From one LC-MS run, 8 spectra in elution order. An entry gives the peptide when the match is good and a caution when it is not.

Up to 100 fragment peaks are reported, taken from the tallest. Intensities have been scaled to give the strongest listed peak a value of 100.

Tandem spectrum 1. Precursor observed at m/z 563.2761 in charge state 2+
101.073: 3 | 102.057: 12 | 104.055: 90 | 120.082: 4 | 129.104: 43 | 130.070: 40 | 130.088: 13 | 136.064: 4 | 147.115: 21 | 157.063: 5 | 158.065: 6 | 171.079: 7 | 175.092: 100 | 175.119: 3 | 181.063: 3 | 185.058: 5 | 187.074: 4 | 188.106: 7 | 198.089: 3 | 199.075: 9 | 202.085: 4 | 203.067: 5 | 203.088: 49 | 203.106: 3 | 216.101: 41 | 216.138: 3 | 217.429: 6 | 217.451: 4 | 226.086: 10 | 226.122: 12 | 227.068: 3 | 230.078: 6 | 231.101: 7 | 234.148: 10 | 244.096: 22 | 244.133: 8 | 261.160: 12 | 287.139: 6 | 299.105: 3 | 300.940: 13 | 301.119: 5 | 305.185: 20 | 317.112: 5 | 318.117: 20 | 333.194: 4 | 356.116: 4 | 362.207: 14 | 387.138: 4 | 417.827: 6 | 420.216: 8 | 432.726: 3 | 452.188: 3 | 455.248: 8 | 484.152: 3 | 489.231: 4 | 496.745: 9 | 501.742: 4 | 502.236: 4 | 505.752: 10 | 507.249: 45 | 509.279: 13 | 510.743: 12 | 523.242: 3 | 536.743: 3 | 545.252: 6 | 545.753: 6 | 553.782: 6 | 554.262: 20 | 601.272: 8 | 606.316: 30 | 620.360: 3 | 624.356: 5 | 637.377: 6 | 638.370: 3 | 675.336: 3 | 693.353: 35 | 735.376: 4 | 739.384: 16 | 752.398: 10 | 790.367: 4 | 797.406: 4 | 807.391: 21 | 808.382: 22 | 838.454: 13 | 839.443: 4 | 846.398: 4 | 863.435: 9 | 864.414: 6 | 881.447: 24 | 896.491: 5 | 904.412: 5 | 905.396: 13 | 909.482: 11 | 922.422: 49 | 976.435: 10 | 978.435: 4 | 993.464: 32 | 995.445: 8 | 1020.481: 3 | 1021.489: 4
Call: NEEDKFTNK isolated at M+1 [almost certain]
Calculated mass: 1123.5146 Da; Bond coverage: 8 of 8
Fragment annotation: [(102.057, "imm. E"), (120.082, "imm. F"), (129.104, "y1-H2O"), (130.088, "y1-NH3"), (147.115, "y1"), (216.101, "a2"), (226.086, "b2-H2O"), (227.068, "b2-NH3"), (244.096, "b2"), (244.133, "y2-NH3"), (261.160, "y2"), (356.116, "b3-NH3"), (362.207, "y3"), (496.745, "y8-H2O++"), (505.752, "y8++"), (509.279, "y4"), (554.262, "prec-NH3++"), (620.360, "y5-NH3"), (637.377, "y5"), (735.376, "y6-NH3"), (752.398, "y6"), (863.435, "y7-H2O"), (864.414, "y7-NH3"), (881.447, "y7"), (978.435, "b8"), (993.464, "y8-NH3")]

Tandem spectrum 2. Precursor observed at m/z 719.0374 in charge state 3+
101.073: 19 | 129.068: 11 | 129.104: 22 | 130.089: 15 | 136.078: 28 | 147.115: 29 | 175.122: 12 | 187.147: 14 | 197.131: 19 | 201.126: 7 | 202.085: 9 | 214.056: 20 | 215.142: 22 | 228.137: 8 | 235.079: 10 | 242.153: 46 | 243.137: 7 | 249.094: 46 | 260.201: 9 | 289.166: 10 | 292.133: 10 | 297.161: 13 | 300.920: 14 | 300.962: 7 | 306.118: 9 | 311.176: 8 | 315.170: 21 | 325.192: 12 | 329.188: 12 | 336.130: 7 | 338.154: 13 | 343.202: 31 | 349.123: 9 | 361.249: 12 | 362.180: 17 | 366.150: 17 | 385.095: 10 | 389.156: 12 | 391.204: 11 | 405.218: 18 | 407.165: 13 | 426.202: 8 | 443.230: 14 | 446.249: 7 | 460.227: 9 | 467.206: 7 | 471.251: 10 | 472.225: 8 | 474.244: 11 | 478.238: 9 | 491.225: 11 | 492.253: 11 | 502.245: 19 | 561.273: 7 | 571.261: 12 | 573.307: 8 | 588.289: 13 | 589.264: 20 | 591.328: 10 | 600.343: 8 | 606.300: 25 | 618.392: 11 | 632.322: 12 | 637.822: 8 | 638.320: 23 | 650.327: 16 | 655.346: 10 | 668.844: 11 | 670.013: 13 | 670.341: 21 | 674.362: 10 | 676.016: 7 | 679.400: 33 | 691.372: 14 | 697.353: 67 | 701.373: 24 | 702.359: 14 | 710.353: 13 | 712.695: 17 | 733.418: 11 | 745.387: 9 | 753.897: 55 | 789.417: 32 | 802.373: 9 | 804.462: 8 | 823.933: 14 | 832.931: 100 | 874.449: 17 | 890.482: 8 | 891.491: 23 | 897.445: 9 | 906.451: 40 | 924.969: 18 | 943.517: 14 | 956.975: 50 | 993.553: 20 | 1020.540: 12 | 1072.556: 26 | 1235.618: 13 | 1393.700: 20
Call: GALTM[Oxidation]SAIGTSQESADKETIK isolated at M+1 [almost certain]
Calculated mass: 2153.0522 Da; Bond coverage: 17 of 20
Fragment annotation: [(101.073, "a2"), (129.068, "b2"), (129.104, "y1-H2O"), (130.089, "y1-NH3"), (147.115, "y1"), (187.147, "internal LT-CO"), (197.131, "internal LT-H2O"), (215.142, "internal LT"), (235.079, "internal M[Oxidation]S"), (242.153, "b3"), (249.094, "internal TM[Oxidation]"), (260.201, "y2"), (306.118, "internal M[Oxidation]SA"), (315.170, "internal ADK"), (325.192, "b4-H2O"), (329.188, "internal SAIG"), (336.130, "internal TM[Oxidation]S"), (343.202, "b4"), (361.249, "y3"), (362.180, "internal LTM[Oxidation]"), (407.165, "internal TM[Oxidation]SA"), (446.249, "y8++"), (472.225, "b5-H2O"), (618.392, "y5"), (638.320, "y18+++"), (668.844, "y12++"), (676.016, "y19+++"), (697.353, "y13++"), (712.695, "prec-H2O+++"), (733.418, "y6"), (745.387, "y14-NH3++"), (753.897, "y14++"), (789.417, "y15++"), (804.462, "y7"), (823.933, "y16-H2O++"), (832.931, "y16++"), (874.449, "y17-CH4SO++"), (891.491, "y8"), (897.445, "y17-H2O++"), (906.451, "y17++"), (956.975, "y18++"), (1020.540, "y9"), (1235.618, "y11"), (1393.700, "y13")]

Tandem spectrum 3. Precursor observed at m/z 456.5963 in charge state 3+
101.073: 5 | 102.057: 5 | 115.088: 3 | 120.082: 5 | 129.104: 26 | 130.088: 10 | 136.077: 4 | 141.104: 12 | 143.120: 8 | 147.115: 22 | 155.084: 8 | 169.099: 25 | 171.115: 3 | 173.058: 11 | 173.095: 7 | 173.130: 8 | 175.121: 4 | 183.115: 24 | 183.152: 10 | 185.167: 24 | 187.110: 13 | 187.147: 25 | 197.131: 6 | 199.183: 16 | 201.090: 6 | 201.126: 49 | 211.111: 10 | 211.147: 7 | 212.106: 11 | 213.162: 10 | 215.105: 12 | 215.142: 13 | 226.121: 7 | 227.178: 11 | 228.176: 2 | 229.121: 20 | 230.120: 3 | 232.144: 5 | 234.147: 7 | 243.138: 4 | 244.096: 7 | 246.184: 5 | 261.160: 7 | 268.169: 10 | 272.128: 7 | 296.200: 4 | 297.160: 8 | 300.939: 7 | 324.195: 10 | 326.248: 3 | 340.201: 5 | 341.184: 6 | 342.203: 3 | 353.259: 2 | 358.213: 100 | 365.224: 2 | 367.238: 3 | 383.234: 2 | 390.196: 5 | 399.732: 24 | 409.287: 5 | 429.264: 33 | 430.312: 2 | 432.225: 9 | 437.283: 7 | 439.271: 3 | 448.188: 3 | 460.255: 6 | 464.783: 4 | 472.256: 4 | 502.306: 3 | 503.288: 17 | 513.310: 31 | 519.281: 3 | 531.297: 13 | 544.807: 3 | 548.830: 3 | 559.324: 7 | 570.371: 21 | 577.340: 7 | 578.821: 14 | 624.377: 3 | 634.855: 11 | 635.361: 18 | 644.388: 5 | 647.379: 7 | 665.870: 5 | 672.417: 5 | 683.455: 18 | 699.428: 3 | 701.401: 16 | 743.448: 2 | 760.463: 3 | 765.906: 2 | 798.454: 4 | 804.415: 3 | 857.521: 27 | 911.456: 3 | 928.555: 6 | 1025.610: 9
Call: VDGAPAPIKEGVSK [almost certain]
Calculated mass: 1366.7456 Da; Bond coverage: 11 of 13
Fragment annotation: [(102.057, "imm. E"), (129.104, "y1-H2O"), (130.088, "y1-NH3"), (147.115, "y1"), (187.110, "a2"), (215.105, "b2"), (226.121, "internal GAP"), (234.147, "y2"), (244.096, "internal DGA"), (272.128, "b3"), (297.160, "internal GAPA"), (324.195, "y6++"), (429.264, "y8++"), (464.783, "y9++"), (513.310, "y10++"), (519.281, "y5"), (548.830, "y11++"), (577.340, "y12++"), (624.377, "internal PIKEGV"), (634.855, "y13++"), (647.379, "y6"), (743.448, "y7-NH3"), (760.463, "y7"), (857.521, "y8"), (928.555, "y9"), (1025.610, "y10")]

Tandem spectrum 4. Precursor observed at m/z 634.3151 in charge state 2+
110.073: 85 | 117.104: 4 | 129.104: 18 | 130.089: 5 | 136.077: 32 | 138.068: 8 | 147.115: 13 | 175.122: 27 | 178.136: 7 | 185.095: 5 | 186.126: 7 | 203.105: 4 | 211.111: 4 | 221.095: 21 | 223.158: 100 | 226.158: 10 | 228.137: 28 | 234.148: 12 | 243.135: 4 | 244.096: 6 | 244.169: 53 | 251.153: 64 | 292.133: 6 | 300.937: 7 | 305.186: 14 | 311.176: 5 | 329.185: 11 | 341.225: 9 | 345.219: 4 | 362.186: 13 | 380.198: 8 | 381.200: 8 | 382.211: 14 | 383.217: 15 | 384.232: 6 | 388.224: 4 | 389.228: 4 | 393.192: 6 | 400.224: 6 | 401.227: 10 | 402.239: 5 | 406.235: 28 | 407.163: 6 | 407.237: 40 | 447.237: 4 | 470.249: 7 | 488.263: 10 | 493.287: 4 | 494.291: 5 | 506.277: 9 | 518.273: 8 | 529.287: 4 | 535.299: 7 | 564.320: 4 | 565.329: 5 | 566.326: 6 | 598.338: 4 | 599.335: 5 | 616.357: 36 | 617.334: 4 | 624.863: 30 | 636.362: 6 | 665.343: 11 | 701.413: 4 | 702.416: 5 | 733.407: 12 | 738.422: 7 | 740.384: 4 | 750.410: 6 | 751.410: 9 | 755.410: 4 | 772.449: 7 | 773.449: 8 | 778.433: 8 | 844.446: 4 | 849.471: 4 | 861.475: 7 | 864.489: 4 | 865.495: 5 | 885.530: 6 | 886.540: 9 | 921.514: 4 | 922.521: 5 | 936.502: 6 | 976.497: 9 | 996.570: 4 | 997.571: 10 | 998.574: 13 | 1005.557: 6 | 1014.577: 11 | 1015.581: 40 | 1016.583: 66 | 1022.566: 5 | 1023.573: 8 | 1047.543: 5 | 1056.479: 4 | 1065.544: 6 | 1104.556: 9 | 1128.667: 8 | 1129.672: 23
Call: YGADQVQLW[Dioxidation]R [about even]
Fragment annotation: [(136.077, "imm. Y"), (175.122, "y1"), (221.095, "b2"), (292.133, "b3"), (393.192, "y2"), (407.163, "b4"), (506.277, "y3"), (733.407, "y5"), (844.446, "y6-NH3"), (861.475, "y6"), (976.497, "y7"), (1047.543, "y8"), (1104.556, "y9")]

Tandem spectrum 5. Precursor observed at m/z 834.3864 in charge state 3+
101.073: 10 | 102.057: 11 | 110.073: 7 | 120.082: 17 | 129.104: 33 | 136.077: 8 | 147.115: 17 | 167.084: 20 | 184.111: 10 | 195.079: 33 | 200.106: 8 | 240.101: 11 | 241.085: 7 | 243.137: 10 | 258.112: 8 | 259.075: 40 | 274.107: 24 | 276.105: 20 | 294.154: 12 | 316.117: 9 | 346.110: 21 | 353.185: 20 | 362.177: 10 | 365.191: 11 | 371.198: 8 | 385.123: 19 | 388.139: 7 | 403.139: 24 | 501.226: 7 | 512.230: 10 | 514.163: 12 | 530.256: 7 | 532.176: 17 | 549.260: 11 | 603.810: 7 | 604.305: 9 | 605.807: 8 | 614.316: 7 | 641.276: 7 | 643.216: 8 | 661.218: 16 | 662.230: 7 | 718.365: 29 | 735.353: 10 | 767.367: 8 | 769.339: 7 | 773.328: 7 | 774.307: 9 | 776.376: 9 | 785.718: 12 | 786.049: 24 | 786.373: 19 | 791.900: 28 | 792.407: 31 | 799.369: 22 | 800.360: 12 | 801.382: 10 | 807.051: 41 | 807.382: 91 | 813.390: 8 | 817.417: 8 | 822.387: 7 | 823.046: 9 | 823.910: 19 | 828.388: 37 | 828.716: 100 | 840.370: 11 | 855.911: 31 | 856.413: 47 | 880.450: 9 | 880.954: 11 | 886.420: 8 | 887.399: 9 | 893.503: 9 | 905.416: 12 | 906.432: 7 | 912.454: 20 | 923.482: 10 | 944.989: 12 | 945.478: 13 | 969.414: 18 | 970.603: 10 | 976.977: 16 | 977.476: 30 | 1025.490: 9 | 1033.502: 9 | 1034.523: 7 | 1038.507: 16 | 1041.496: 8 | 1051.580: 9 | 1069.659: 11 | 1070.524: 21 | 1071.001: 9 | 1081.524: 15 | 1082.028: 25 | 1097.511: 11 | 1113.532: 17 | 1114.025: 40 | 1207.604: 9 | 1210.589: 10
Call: QM[Oxidation]SGEEILEEEIKEAQEM[Dioxidation]AMK [about even] or QM[Oxidation]SGEEILEEEIKEAQEMAM[Dioxidation]K [about even]
Too few site-determining ions to place the modification firmly.
Fragment annotation for the first candidate: [(101.073, "a1"), (102.057, "imm. E"), (129.104, "y1-H2O"), (147.115, "y1"), (259.075, "b2-NH3"), (274.107, "internal SGE"), (276.105, "b2"), (316.117, "internal GEE"), (346.110, "b3-NH3"), (388.139, "internal EEE"), (501.226, "internal LEEE"), (512.230, "y4"), (532.176, "b5-NH3"), (549.260, "y9++"), (605.807, "y10++"), (641.276, "y5"), (661.218, "b6-NH3"), (769.339, "y6"), (773.328, "b7-H2O"), (774.307, "b7-NH3"), (799.369, "y13++"), (822.387, "b14-H2O++"), (828.388, "prec-H2O+++"), (828.716, "prec-NH3+++"), (840.370, "y7"), (855.911, "y14++"), (856.413, "y14++ iso1"), (887.399, "b8-NH3"), (912.454, "y15++"), (969.414, "y8"), (976.977, "y16++"), (977.476, "y16++ iso1"), (1041.496, "y17++"), (1097.511, "y9"), (1113.532, "y19++"), (1114.025, "y19++ iso1"), (1210.589, "y10")]

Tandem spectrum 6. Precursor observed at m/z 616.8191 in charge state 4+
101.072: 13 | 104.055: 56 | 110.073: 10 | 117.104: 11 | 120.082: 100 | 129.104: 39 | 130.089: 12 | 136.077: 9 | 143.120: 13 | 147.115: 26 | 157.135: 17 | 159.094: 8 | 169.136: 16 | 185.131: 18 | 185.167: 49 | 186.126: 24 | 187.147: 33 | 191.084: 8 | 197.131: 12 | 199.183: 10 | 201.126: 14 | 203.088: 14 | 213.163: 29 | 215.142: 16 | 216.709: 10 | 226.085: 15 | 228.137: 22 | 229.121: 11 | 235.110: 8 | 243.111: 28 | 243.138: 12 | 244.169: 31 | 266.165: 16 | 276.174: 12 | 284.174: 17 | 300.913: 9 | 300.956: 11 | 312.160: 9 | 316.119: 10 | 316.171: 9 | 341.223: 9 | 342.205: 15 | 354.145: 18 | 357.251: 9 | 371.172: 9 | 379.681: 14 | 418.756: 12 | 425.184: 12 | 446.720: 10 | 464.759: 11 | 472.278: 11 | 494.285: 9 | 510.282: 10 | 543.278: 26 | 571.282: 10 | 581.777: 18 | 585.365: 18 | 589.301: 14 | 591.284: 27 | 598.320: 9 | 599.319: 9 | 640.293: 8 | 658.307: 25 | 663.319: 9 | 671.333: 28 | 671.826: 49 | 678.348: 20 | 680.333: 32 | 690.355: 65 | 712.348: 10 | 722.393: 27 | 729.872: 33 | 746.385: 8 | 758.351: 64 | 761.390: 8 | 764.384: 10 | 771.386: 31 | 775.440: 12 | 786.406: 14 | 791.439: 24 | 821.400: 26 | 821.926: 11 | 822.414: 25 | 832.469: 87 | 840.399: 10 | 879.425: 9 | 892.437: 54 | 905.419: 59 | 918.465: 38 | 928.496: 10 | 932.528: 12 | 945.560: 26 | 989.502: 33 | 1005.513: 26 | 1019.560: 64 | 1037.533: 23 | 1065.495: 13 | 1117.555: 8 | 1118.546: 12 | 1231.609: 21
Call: FKADEVMALVQNQAFLDQMHK isolated at M+1 [almost certain]
Calculated mass: 2462.2086 Da; Bond coverage: 16 of 20
Fragment annotation: [(101.072, "imm. Q"), (104.055, "imm. M"), (110.073, "imm. H"), (120.082, "imm. F"), (129.104, "y1-H2O"), (130.089, "y1-NH3"), (147.115, "y1"), (266.165, "y2-H2O"), (276.174, "b2"), (284.174, "y2"), (316.119, "internal ADE"), (316.171, "internal MAL"), (341.223, "internal LVQ"), (371.172, "internal QNQ"), (446.720, "b8++"), (543.278, "y4"), (591.284, "b5"), (640.293, "y5-H2O"), (658.307, "y5"), (671.333, "y11-H2O++"), (671.826, "y11-NH3++"), (680.333, "y11++"), (690.355, "b6"), (729.872, "y12++"), (764.384, "b14-H2O++"), (771.386, "y6"), (786.406, "y13++"), (821.400, "b7"), (821.926, "y14++"), (892.437, "b8"), (918.465, "y7"), (989.502, "y8"), (1005.513, "b9"), (1117.555, "y9"), (1231.609, "y10")]

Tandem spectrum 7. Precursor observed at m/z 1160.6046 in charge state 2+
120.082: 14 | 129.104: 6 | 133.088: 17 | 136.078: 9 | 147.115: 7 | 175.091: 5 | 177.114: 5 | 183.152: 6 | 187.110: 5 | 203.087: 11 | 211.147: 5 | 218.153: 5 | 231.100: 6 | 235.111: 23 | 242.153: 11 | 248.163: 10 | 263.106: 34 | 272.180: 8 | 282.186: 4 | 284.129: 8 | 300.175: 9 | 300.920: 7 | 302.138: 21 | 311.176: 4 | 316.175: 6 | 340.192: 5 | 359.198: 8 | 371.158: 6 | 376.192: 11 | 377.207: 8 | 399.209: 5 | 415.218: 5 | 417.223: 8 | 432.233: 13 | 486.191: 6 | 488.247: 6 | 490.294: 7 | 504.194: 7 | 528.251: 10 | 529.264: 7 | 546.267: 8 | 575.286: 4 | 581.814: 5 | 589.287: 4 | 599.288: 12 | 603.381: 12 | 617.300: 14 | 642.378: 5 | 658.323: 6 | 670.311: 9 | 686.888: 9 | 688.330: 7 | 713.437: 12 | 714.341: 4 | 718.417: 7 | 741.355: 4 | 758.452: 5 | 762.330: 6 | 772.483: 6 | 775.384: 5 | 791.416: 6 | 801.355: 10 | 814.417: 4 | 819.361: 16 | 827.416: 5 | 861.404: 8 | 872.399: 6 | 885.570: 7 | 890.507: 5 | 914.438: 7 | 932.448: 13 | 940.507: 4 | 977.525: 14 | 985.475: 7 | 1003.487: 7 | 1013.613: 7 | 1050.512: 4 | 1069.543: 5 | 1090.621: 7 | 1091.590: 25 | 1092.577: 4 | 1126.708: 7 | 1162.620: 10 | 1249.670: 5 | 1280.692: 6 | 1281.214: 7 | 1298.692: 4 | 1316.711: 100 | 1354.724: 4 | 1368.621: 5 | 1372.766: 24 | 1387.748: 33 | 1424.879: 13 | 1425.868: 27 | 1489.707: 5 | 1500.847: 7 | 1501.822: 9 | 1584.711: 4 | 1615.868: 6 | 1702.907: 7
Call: AMITEASDLAPELSTADLIETK isolated at M+1 [almost certain]
Calculated mass: 2318.1563 Da; Bond coverage: 18 of 21
Fragment annotation: [(129.104, "y1-H2O"), (147.115, "y1"), (175.091, "a2"), (203.087, "b2"), (248.163, "y2"), (282.186, "internal LAP"), (284.129, "internal TEA-H2O"), (302.138, "internal TEA"), (316.175, "b3"), (340.192, "internal PEL"), (359.198, "y3-H2O"), (377.207, "y3"), (399.209, "b4-H2O"), (417.223, "b4"), (490.294, "y4"), (528.251, "b5-H2O"), (546.267, "b5"), (599.288, "b6-H2O"), (603.381, "y5"), (617.300, "b6"), (718.417, "y6"), (801.355, "b8-H2O"), (819.361, "b8"), (890.507, "y8"), (914.438, "b9-H2O"), (932.448, "b9"), (977.525, "y9"), (985.475, "b10-H2O"), (1003.487, "b10"), (1090.621, "y10"), (1298.692, "y12-H2O"), (1316.711, "y12"), (1387.748, "y13"), (1500.847, "y14"), (1615.868, "y15"), (1702.907, "y16")]

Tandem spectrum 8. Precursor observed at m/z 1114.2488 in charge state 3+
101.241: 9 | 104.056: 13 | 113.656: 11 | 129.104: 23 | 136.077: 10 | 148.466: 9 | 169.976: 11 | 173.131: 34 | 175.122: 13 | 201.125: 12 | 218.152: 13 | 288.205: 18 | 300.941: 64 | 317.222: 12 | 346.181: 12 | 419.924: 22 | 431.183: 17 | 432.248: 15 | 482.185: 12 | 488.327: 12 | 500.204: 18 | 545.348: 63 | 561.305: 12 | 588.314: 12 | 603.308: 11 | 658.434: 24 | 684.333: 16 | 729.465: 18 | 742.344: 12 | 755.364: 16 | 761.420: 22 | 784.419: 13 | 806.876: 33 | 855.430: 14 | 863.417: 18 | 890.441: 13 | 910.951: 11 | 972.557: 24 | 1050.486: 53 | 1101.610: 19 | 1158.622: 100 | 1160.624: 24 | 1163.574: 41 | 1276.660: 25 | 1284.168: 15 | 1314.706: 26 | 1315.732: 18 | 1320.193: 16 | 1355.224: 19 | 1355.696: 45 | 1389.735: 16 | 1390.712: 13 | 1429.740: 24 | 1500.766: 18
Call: LTMLENMTEKYEELLADGVGENEAIGTVIR isolated at M+2 [highly likely]
Calculated mass: 3337.6422 Da; Bond coverage: 17 of 29
Fragment annotation: [(104.056, "imm. M"), (136.077, "imm. Y"), (175.122, "y1"), (288.205, "y2"), (346.181, "b3"), (488.327, "y4"), (545.348, "y5"), (588.314, "b5"), (658.434, "y6"), (684.333, "b6-H2O"), (729.465, "y7"), (742.344, "b12++"), (806.876, "b13++"), (863.417, "b14++"), (910.951, "b15-H2O++"), (972.557, "y9"), (1101.610, "y10"), (1158.622, "y11"), (1314.706, "y13"), (1429.740, "y14"), (1500.766, "y15")]
Probable second peptide in the scan: SIDDSIAALNSGVTDKYSLLILC[Carbamidomethyl]ESIEDVAK (3+), giving b2 201.125, y2 218.152, y3 317.222, b4 431.183, y4 432.248, y9 1050.486, y10 1163.574, y11 1276.660, y12 1389.735

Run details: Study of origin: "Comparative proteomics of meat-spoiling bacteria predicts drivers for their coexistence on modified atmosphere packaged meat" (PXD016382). The sample: material: bacterial cells; medium: meat simulation medium; time: exponential growth phase. For digestion, trypsin was used. Recorded with HCD fragmentation (instrument: Q Exactive HF-X).